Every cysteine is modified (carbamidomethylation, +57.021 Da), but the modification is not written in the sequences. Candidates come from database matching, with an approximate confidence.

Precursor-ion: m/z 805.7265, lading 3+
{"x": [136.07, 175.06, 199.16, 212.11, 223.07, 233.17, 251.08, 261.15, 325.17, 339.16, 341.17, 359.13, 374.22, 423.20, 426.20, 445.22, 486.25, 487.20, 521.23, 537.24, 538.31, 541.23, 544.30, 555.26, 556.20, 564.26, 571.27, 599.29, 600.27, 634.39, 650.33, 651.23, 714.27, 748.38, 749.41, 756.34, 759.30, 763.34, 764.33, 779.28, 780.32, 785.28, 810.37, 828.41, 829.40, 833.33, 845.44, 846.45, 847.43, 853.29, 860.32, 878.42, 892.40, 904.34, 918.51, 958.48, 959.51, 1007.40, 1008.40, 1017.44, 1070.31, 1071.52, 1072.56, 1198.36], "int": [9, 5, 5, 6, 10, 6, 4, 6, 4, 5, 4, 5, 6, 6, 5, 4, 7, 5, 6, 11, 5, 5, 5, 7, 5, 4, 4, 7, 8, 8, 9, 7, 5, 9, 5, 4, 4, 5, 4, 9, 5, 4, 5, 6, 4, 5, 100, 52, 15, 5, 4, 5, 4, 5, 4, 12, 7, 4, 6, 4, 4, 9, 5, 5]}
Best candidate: SYYNDESPLGAM[Oxidation]IIPNIFQAR (0.99)
Formula: C108H163N27O34S
Precursor mass error: +0.0 ppm
Intensity explained: 54%
Backbone bonds with an ion: 11 of 20
Fragment ions:
mz,ion
136.07,immonium Y
175.06,y1
223.07,a2
251.08,b2
261.15,y4^2+
374.22,y3
423.20,y7^2+
521.23,y4
599.29,b11^2+
634.39,y5
748.38,y6
749.41,y6 isotope
779.28,y14^2+
828.41,y7-NH3
845.44,y7
846.45,y7 isotope
958.48,y8
959.51,y8 isotope
1071.52,y9
1072.56,y9 isotope

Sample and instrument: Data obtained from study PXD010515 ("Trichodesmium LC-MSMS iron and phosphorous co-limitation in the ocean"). The sample derives from Trichodesmium erythraeum IMS101. Peptides were produced with trypsin as the protease. Acquisition was done on Orbitrap Fusion. Fragment m/z values are accurate only to about 0.5.